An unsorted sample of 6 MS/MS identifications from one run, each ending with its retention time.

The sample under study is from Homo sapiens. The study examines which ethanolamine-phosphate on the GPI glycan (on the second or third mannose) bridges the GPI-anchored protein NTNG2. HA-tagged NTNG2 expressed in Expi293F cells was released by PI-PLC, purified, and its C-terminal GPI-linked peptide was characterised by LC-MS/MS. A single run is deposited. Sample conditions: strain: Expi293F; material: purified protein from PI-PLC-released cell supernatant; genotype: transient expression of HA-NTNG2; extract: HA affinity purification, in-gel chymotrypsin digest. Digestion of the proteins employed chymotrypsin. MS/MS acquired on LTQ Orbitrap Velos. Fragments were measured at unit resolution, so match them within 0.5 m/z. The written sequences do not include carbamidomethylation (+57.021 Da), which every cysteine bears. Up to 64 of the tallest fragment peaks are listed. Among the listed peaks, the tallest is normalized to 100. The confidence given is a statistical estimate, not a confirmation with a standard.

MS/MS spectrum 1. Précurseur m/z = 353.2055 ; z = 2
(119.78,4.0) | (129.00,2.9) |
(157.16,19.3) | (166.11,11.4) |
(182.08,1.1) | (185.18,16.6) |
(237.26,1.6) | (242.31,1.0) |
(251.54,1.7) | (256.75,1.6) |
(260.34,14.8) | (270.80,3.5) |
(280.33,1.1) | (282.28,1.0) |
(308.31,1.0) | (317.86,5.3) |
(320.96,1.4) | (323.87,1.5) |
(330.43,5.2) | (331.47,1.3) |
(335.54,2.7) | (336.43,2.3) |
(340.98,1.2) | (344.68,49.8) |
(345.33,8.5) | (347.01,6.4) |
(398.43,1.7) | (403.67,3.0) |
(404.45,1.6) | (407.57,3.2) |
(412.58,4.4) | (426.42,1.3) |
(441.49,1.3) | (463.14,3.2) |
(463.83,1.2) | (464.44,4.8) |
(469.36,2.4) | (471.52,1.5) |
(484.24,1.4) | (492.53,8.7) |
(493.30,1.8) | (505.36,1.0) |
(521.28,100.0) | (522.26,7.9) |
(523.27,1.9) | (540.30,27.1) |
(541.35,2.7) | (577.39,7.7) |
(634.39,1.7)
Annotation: 166.11 y_1 +F, 464.44 y_4 +RAA, 521.28 y_5 +G, 317.86 y_6 2+ +L, 185.18 b_2 +AL, 469.36 b_5 +GRA, 540.30 b_6 +A, 157.16 a_2, 541.35 b_6 isotope
Peptide: ALGRAAF
Match confidence: confident, 99%
Could also be: none found
RT (min): 11.8

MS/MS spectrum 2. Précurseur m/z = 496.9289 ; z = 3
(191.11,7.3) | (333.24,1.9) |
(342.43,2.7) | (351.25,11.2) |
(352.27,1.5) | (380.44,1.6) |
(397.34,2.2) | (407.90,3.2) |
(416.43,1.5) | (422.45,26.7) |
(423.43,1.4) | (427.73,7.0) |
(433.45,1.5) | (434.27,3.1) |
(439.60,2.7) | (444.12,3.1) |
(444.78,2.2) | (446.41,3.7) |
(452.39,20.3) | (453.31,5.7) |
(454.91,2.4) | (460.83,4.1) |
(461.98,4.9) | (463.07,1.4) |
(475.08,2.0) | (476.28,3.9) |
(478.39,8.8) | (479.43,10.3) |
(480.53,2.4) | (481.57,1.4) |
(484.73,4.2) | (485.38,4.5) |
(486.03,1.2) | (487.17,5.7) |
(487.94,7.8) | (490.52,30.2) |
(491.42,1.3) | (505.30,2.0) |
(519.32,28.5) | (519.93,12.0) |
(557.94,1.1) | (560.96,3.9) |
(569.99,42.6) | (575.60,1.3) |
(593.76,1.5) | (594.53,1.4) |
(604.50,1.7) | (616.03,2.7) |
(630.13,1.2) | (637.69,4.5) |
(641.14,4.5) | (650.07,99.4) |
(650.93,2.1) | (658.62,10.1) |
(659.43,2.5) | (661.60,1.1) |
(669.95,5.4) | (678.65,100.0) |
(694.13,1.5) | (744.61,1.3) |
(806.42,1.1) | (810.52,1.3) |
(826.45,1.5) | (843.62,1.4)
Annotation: 191.11 y_2 +GD, 351.25 y_3 +C, 452.39 y_4 +T, 342.43 b_6 2+, 519.32 b_10 2+, 569.99 b_11 2+ +T, 650.07 b_12 2+ +C, 678.65 b_13 2+ +G, 352.27 y_3 isotope, 453.31 y_4 isotope
Peptide: VKVKVEPSGITCGD
Match confidence: confident, 99%
Could also be: none found
RT (min): 12.2

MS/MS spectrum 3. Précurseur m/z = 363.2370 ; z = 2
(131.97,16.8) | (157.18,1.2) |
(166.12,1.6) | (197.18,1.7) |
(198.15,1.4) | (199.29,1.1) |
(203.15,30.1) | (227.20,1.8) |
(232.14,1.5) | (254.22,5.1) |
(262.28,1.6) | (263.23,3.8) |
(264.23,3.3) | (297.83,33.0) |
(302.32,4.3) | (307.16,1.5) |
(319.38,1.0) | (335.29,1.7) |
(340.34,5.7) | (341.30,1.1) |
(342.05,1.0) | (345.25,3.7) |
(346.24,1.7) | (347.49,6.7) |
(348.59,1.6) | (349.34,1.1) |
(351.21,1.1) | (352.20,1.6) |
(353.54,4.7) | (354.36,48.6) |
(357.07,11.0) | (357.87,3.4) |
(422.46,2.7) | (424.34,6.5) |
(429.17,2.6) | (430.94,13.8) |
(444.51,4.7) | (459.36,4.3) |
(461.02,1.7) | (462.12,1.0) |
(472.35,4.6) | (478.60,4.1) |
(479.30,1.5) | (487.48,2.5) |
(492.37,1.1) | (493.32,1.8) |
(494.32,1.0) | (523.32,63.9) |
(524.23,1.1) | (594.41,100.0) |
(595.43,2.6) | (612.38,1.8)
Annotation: 131.97 y_1 +L, 203.15 y_2 +A, 302.32 y_3 +V, 472.35 y_5 +VA, 254.22 b_2 +RP, 424.34 b_4 +VA, 523.32 b_5 +V, 594.41 b_6 +A, 297.83 b_6 2+, 354.36 prec-H2O 2+, 524.23 b_5 isotope, 595.43 b_6 isotope
Peptide: RPVAVAL
Match confidence: confident, 98%
Could also be: none found
RT (min): 14.2

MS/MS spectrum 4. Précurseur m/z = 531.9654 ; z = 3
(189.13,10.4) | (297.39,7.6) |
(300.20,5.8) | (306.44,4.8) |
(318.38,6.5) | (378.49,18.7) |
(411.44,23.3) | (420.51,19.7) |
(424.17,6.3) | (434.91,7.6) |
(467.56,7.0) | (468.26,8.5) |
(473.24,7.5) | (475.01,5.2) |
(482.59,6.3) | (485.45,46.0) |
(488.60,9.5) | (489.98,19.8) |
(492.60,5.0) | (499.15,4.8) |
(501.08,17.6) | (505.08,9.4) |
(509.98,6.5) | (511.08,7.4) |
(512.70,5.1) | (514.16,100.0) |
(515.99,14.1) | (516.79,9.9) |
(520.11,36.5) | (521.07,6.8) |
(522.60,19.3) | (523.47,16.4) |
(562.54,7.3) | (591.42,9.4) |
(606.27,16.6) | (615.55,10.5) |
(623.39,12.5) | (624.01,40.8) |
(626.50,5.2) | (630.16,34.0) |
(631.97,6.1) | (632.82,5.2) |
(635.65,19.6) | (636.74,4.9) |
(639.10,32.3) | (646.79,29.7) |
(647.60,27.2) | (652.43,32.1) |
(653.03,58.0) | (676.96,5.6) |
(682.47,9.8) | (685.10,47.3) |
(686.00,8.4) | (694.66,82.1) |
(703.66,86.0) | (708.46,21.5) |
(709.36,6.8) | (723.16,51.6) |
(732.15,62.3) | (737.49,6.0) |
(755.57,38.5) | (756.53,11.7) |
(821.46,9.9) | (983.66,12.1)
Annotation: 189.13 y_2 +GL, 755.57 y_7, 378.49 y_7 2+, 434.91 y_8 2+ +L, 983.66 y_9 +D, 492.60 y_9 2+, 306.44 b_6 2+, 420.51 b_8 2+ +DL, 639.10 b_12 2+, 703.66 b_13 2+ +E, 732.15 b_14 2+ +G, 488.60 b_14 3+, 300.20 y_3-H2O, 737.49 y_7-H2O, 821.46 b_8-H2O, 411.44 b_8-H2O 2+, 756.53 y_7 isotope
Peptide: EAKNPADLPKLVEGL
Match confidence: confident, 99%
Could also be: none found
RT (min): 30.3

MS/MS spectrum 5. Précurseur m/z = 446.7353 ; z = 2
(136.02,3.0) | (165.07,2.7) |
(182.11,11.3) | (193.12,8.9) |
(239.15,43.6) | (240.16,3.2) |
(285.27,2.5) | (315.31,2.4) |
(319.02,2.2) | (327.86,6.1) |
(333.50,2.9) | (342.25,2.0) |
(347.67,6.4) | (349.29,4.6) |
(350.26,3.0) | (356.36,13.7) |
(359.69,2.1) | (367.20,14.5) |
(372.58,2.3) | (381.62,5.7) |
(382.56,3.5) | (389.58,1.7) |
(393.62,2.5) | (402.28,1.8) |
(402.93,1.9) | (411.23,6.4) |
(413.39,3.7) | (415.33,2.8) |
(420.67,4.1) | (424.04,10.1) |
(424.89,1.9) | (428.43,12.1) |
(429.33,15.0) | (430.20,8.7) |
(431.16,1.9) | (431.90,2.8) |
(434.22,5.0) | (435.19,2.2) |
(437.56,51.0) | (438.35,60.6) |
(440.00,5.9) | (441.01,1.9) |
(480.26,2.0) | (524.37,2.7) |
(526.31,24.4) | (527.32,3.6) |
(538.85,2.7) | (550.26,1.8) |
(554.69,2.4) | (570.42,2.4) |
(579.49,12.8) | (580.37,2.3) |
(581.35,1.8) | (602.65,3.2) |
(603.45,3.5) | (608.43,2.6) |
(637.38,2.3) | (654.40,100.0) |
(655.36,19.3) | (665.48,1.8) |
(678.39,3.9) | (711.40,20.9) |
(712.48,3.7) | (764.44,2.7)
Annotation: 182.11 y_1 +Y, 239.15 y_2 +G, 367.20 y_3 +Q, 480.26 y_4 +L, 764.44 y_6 +RQ, 285.27 b_3 +GAR, 413.39 b_4 +Q, 526.31 b_5 +L, 654.40 b_6 +Q, 711.40 b_7 +G, 356.36 b_7 2+, 637.38 b_6-NH3, 437.56 prec-H2O 2+, 136.02 Imm-Y, 527.32 b_5 isotope, 655.36 b_6 isotope, 712.48 b_7 isotope
Peptide: GARQLQGY
Match confidence: confident, 99%
Could also be: none found
RT (min): 7.8

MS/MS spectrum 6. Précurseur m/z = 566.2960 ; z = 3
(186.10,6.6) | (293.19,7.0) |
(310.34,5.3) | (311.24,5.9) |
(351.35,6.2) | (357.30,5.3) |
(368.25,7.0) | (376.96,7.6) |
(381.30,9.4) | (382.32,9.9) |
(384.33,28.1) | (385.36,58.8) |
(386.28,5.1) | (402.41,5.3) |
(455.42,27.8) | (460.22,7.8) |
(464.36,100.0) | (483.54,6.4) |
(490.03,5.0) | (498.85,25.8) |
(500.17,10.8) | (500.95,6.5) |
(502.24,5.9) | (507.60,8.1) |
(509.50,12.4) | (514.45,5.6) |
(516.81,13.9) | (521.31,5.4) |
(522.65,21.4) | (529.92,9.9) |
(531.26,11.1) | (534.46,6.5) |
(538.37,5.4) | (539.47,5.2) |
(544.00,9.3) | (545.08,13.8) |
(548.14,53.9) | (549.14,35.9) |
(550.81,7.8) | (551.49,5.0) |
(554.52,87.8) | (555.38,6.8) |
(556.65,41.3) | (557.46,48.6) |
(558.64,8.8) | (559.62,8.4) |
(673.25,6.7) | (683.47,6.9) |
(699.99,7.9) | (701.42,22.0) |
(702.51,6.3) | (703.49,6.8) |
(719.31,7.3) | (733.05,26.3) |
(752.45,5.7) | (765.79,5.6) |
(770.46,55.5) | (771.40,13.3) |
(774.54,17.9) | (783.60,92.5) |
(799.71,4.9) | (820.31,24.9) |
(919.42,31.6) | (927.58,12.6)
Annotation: 701.42 y_6, 351.35 y_6 2+, 927.58 y_8 +PE, 464.36 y_8 2+, 507.60 y_9 2+ +S, 799.71 y_15 2+, 770.46 b_8, 733.05 b_14 2+, 783.60 b_15 2+ +T, 522.65 b_15 3+, 368.25 b_4-H2O, 752.45 b_8-H2O, 774.54 b_15-H2O 2+, 455.42 y_8-H2O 2+ or a_5, 498.85 b_10 2+ or y_9-H2O 2+, 702.51 y_6 isotope, 771.40 b_8 isotope
Peptide: VGKTPEASPEPKDQTL
Match confidence: confident, 99%
Could also be: none found
RT (min): 9.0